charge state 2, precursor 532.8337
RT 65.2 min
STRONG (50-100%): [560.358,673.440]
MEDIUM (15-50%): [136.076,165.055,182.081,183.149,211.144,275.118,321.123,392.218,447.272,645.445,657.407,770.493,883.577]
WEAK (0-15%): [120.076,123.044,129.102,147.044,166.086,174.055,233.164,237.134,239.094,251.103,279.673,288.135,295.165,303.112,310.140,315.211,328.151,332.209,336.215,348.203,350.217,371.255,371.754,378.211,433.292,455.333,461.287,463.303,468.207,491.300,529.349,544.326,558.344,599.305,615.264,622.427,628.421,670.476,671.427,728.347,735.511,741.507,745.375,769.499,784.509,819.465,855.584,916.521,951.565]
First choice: LPLHVLPLY [0.98]
Formula: C54H85N11O11; Mass error: +9.2 ppm; Backbone bonds with an ion: 7 of 8; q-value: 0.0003; Protein: Probable ATP-dependent RNA helicase DHX37 (DHX37, Q8IY37); Neutral mass: 1063.653 Da; Residues the ladder does not order: L3-H4
Peak labels:
- immonium Y, 136.076
- y1+, 182.081
- a2+, 183.149
- b2+, 211.144
- int HV, 237.134
- y2+, 295.165
- int PLH, 348.203
- int LHV, 350.217
- y3+, 392.218
- a4+, 433.292
- int PLHV, 447.272
- b4+, 461.287
- int LHVL, 463.303
- b5+, 560.358
- a6+, 645.445
- int PLHVLP, 657.407
- b6+, 673.440
- b7+, 770.493
- a8+, 855.584
- b8+, 883.577
- y8+, 951.565

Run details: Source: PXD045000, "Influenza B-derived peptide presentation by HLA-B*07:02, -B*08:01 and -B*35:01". Species of origin: Homo sapiens. Conditions of this sample: strain: C1R.B*35:01; material: B-lymphoblastoid cells; genotype: transfected with HLA-B*35:01; treatment: uninfected; extract: HLA class I peptides immunopurified with W6/32 antibody; fraction: pool 8. These are peptides measured without any protease digest. The peptides were measured on Q Exactive.